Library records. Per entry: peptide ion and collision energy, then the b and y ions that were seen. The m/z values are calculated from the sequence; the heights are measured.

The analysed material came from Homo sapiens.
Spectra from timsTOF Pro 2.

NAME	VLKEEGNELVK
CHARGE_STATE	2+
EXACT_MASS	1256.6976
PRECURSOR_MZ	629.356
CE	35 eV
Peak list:
246.181/305 [y2]; 359.265/275 [y3]; 470.297/358 [b4]; 488.308/243 [y4]; 599.340/297 [b5]; 602.351/305 [y5];
656.361/372 [b6]; 659.372/647 [y6]; 770.404/332 [b7]; 788.415/380 [y7]; 899.447/217 [b8]; 917.457/1000 [y8];
1012.531/128 [b9]; 1045.552/513 [y9]; 1111.599/208 [b10]; 1158.636/152 [y10]
$$$$

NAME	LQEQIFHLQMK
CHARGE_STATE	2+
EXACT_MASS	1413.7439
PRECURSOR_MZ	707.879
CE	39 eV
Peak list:
278.153/710 [y2]; 371.193/793 [b3]; 499.251/435 [b4]; 519.296/855 [y4]; 612.335/689 [b5]; 656.355/752 [y5];
803.423/697 [y6]; 896.462/503 [b7]; 916.507/1000 [y7]; 1009.547/545 [b8]; 1044.566/627 [y8]; 1137.605/669 [b9];
1173.609/910 [y9]; 1301.667/248 [y10]
$$$$

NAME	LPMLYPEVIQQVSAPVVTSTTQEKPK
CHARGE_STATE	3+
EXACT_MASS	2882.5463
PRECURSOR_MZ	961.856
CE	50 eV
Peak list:
372.261/279 [y3]; 455.269/832 [b4]; 501.303/704 [y4]; 510.272/558 [y9^2]; 618.332/599 [b5]; 629.362/709 [y5];
657.867/896 [y12^2]; 693.385/483 [y13^2]; 715.385/732 [b6]; 730.409/442 [y6]; 844.427/674 [b7]; 918.489/616 [y8];
943.496/436 [b8]; 1019.537/698 [y9]; 1056.580/1000 [b9]; 1118.605/523 [y10]; 1184.638/582 [b10]; 1215.150/378 [y22^2];
1217.674/500 [y11]; 1314.726/471 [y12]; 1472.796/506 [y14]; 1571.864/331 [y15]
$$$$

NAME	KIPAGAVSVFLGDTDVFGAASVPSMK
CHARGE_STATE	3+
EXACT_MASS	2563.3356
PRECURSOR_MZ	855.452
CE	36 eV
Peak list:
462.238/657 [y4]; 485.790/227 [b10^2]; 648.339/483 [y6]; 678.880/756 [b14^2]; 719.376/331 [y7]; 724.435/215 [b8];
736.393/1000 [b15^2]; 785.927/854 [b16^2]; 790.413/349 [y8]; 797.893/738 [y16^2]; 823.504/262 [b9]; 847.434/453 [y9];
859.462/622 [b17^2]; 970.572/512 [b10]; 994.503/419 [y10]; 1093.571/640 [y11]; 1140.678/250 [b12]; 1208.598/442 [y12];
1471.779/308 [b15]
$$$$